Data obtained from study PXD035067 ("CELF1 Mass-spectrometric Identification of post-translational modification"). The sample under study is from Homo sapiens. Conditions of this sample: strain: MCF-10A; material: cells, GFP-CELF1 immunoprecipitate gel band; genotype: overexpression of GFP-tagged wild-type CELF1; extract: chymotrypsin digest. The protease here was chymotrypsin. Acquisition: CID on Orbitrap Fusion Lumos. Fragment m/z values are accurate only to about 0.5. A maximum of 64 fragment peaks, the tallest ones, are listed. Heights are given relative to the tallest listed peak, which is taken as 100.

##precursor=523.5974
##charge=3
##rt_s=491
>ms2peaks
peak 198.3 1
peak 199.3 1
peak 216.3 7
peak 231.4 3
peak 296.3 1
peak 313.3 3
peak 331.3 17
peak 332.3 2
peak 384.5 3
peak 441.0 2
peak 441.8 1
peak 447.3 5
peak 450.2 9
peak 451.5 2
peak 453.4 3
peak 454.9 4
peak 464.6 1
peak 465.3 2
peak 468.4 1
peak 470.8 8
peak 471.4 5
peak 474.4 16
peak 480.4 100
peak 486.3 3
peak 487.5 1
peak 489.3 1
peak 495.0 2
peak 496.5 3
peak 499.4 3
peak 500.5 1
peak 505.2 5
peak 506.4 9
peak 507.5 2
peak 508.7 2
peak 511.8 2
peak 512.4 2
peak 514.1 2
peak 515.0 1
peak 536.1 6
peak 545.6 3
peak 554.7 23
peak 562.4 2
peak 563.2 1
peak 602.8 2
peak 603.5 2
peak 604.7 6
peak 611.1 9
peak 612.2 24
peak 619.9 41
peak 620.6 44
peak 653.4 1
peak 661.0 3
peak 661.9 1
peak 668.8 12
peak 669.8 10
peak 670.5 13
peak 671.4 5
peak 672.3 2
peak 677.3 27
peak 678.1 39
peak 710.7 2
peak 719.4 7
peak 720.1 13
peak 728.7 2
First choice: SKDPNEKRDHMVL (confidence 0.99)
Formula: C65H109N21O22S | Monoisotopic mass: 1567.7777 Da | Share of listed intensity explained: 41% | Backbone bonds with an ion: 6 of 12 | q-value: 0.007 | Protein: Green fluorescent protein (GFP, P42212) | Residues: 208-220 | Observed mass: 1567.770 Da | Order not fixed by the main ion series: S1-K2, P4-E6, K7-D9, H10-M11
Interpreted peaks:
b2 216.3
y2 231.4
b3 331.3
y7++ 450.2
b12+++ 480.4
y4 499.4
b9++ 536.1
y10-H2O++ 611.1
y10++ 619.9
y11++ 677.3